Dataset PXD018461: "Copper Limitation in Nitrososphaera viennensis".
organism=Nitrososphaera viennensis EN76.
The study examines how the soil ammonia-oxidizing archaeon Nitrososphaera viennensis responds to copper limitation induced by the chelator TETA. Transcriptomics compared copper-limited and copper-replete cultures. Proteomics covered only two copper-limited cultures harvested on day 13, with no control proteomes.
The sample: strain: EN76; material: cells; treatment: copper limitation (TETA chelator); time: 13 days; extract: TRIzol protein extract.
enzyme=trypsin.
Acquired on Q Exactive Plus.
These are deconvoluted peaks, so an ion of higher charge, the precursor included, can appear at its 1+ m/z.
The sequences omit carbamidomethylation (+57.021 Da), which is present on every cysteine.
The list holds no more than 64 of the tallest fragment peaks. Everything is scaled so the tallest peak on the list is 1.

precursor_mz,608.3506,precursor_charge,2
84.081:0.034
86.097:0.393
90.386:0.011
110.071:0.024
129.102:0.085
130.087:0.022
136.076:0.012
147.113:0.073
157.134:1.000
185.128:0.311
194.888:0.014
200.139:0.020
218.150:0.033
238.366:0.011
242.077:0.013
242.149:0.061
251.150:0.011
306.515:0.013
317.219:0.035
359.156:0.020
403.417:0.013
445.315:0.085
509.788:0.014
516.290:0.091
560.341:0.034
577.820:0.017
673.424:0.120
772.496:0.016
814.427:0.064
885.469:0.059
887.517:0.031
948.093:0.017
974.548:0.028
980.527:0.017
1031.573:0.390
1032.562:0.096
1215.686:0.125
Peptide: AIGSDVIDKVAK
Chance of being right: 99%
Runners-up: none
Mods: none; Chemical formula: C53H94N14O18; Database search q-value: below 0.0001; Species: Nitrososphaera viennensis; Order taken from the database: A1-I2
Matched peaks: 84.081 imm(K-NH3), 86.097 imm(L/I), 129.102 y1-H2O, 130.087 y1-NH3, 147.113 y1, 157.134 a2, 185.128 b2, 200.139 y2-H2O, 218.150 y2, 242.149 b3, 317.219 y3, 359.156 GSDV internal, 445.315 y4, 516.290 y10++, 560.341 y5, 673.424 y6, 772.496 y7, 887.517 y8, 974.548 y9, 1031.573 y10